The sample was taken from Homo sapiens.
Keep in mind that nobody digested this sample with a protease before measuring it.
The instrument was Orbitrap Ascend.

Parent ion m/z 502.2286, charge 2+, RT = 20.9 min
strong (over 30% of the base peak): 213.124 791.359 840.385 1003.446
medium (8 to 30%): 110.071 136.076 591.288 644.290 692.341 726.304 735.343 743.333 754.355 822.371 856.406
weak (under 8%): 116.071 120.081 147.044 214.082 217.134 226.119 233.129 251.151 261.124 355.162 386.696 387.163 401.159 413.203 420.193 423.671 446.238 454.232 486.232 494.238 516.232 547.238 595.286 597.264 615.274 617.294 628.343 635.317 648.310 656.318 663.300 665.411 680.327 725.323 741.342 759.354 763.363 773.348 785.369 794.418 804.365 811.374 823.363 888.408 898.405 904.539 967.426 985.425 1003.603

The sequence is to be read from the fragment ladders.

From precursor m/z 502.2286 and charge 2+, the neutral mass comes to 1002.443 Da.

Stepping through the y ions from the C-terminus, beginning from water plus a proton (19.018):
y ion 387.163: +368.145 = a stretch of undetermined residues
y ion 486.232: +99.069 = V
y ion 615.274: +129.042 = E
y ion 743.333: +128.059 = Q
y ion 840.385: +97.052 = P
Delta mass, final y ion to intact peptide (MH+): 163.06 = Y

b series, reading in from the N-terminus, initial value a proton (1.007):
b2 261.124: +260.117 = maybe L/I + M(+15.99), or P + Y; order not shown
b ion 617.294: +356.170 = a stretch of undetermined residues
b ion 754.355: +137.061 = H
b ion 811.374: +57.019 = G
b ion 898.405: +87.031 = S
Difference between MH+ less water and the last b ion: 87.03 = S

The peptide assignment is YPQEVHGSS, for which the calculated mass is 1002.441 Da.

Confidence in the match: 99%
Ions assigned:
110.071 imm. H
136.076 imm. Y
226.119 int. PQ
233.129 a2
261.124 b2
355.162 int. PQE
387.163 y4
454.232 int. PQEV
486.232 y5
494.238 int. QEVH
591.288 int. PQEVH
597.264 y6-H2O
615.274 y6
617.294 b5
648.310 int. PQEVHG
725.323 y7-H2O
726.304 y7-NH3
743.333 y7
754.355 b6
811.374 b7
822.371 y8-H2O
823.363 y8-NH3
840.385 y8
898.405 b8
1003.446 precursor